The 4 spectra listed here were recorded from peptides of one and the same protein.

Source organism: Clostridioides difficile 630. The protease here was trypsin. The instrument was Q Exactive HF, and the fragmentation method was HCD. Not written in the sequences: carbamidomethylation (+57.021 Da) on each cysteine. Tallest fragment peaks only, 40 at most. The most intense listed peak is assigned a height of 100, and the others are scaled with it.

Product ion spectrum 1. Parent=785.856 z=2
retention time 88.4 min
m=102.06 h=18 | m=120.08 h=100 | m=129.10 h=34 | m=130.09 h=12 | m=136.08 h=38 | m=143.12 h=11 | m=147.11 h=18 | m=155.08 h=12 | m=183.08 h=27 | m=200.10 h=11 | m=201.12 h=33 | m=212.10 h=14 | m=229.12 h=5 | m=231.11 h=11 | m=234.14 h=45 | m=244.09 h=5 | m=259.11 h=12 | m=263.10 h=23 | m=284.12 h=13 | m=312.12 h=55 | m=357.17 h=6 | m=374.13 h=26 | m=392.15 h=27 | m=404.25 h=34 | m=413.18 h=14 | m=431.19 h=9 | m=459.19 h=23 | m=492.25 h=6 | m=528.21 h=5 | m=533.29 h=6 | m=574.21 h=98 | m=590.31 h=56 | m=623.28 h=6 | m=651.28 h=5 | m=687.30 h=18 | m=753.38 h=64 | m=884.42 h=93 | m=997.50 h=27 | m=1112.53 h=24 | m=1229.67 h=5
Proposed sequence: (pyro)-QAEFDIMYGEGISK 99%
What each peak is:
mz,ion
102.06,E immonium
120.08,F immonium
129.10,y1-H2O
130.09,y1-NH3
136.08,Y immonium
147.11,y1
155.08,a2
183.08,b2
201.12,internal IS
229.12,internal DI
234.14,y2
244.09,internal GEG
263.10,internal FD
284.12,a3
312.12,b3
357.17,internal GEGI
374.13,internal EFD-H2O
392.15,internal EFD
404.25,y4
431.19,a4
459.19,b4
533.29,y5
574.21,b5
590.31,y6
687.30,b6
753.38,y7
884.42,y8
997.50,y9
1112.53,y10

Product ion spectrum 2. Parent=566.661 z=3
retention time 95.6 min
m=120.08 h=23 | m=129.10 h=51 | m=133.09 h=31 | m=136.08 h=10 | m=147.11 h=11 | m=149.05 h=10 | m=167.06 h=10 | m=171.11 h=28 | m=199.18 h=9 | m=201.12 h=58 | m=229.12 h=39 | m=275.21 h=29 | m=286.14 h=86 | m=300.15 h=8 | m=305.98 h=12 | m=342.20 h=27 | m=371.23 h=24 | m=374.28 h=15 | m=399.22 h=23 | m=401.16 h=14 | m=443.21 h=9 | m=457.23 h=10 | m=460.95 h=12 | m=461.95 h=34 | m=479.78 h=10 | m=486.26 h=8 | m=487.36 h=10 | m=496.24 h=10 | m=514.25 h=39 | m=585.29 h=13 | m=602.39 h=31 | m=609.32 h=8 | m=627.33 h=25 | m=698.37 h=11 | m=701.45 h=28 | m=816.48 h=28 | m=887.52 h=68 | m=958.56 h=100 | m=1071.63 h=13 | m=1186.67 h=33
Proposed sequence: IGDLLDIAADVDIVKK 99%
What each peak is:
mz,ion
129.10,y1-H2O
147.11,y1
171.11,b2
201.12,internal DL-CO
229.12,internal DL
275.21,y2
286.14,b3
300.15,internal DIA
342.20,internal DLL
371.23,a4
374.28,y3
399.22,b4
401.16,internal ADVD
443.21,internal DVDI
457.23,internal DLLD
479.78,y9++
487.36,y4
602.39,y5
609.32,b6-H2O
627.33,b6
701.45,y6
816.48,y7
887.52,y8
958.56,y9
1071.63,y10
1186.67,y11

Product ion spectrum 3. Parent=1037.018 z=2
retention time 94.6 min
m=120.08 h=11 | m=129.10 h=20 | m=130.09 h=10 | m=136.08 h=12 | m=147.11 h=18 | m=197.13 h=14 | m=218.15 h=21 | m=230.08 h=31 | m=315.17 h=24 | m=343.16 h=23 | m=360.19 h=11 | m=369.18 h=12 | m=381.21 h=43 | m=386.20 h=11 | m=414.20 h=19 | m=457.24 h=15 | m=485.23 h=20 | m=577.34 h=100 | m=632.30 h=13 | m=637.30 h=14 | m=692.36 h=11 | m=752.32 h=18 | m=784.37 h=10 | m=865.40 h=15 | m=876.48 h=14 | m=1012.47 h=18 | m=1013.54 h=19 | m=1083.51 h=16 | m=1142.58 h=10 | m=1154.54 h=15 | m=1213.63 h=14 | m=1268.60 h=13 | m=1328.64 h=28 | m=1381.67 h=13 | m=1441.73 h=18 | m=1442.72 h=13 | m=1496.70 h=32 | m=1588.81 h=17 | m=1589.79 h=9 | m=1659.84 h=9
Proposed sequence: DGGIAAFIDAEHALDPVYAK 99%
What each peak is:
mz,ion
120.08,F immonium
129.10,y1-H2O
130.09,y1-NH3
136.08,Y immonium
147.11,y1
197.13,internal PV
218.15,y2
230.08,b3
315.17,a4
343.16,b4
360.19,internal PVY
381.21,y3
386.20,a5
414.20,b5
457.24,a6
485.23,b6
577.34,y5
632.30,b7
692.36,y6
876.48,y8
1013.54,y9
1142.58,y10
1213.63,y11
1268.60,b13
1328.64,y12
1381.67,b14
1441.73,y13
1496.70,b15
1588.81,y14
1659.84,y15

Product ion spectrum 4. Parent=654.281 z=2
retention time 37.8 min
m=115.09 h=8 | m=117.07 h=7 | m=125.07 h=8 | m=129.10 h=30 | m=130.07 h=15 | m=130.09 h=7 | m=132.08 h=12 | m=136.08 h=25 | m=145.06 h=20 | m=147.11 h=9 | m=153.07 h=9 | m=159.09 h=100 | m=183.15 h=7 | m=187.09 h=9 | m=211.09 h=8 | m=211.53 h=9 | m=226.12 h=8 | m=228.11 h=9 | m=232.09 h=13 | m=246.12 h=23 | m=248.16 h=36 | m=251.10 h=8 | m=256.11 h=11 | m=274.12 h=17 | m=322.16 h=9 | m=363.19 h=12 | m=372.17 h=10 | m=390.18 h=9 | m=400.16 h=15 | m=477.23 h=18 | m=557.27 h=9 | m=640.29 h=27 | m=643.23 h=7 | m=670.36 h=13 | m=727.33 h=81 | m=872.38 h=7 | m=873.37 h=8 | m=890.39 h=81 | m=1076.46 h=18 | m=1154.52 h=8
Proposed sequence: SGSWYSYNDTK 99%
What each peak is:
mz,ion
117.07,a2
129.10,y1-H2O
130.09,y1-NH3
136.08,Y immonium
145.06,b2
147.11,y1
159.09,W immonium
232.09,b3
246.12,internal SW-CO
248.16,y2
251.10,internal YS
256.11,internal SW-H2O
274.12,internal SW
363.19,y3
400.16,b4-H2O
477.23,y4
640.29,y5
727.33,y6
872.38,y7-H2O
890.39,y7
1076.46,y8

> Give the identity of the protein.
Protein RecA (recA, Q18BJ4).

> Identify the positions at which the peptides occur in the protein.
DGGIAAFIDAEHALDPVYAK (87-106), QAEFDIMYGEGISK (258-271), IGDLLDIAADVDIVKK (272-287), SGSWYSYNDTK (288-298).

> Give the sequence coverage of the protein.
Of 348 residues, they cover 61 (18%).